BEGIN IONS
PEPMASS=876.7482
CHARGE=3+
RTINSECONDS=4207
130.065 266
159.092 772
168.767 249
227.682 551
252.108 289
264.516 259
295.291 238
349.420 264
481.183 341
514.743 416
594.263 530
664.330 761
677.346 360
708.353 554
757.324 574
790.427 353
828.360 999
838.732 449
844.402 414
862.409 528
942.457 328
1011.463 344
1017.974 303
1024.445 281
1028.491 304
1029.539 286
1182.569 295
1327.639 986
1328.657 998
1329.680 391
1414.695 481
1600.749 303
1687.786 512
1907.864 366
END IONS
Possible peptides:
#1 [Carbamyl]-AHDGGIYAISWSPDSTHLLSASGDK (0.40)
#2 another sequence or form (0.60)
Fragment assignments: 159.092 immonium W, 252.108 b2, 481.183 b5, 514.743 b10++, 594.263 b6, 664.330 y13++, 677.346 y7, 757.324 b7, 790.427 y8, 828.360 b8, 838.732 y24+++, 844.402 y16++, 1017.974 y19++, 1028.491 b10, 1327.639 y13, 1414.695 y14, 1600.749 y15, 1687.786 y16

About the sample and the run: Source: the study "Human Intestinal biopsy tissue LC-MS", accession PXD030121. The sample comes from Homo sapiens. The sample: material: colon biopsy tissue; clinical group: severe ulcerative colitis; treatment: none (no infliximab history). Protease used: trypsin. Mass spectrometer: Orbitrap Exploris 480. Fragmentation method: HCD.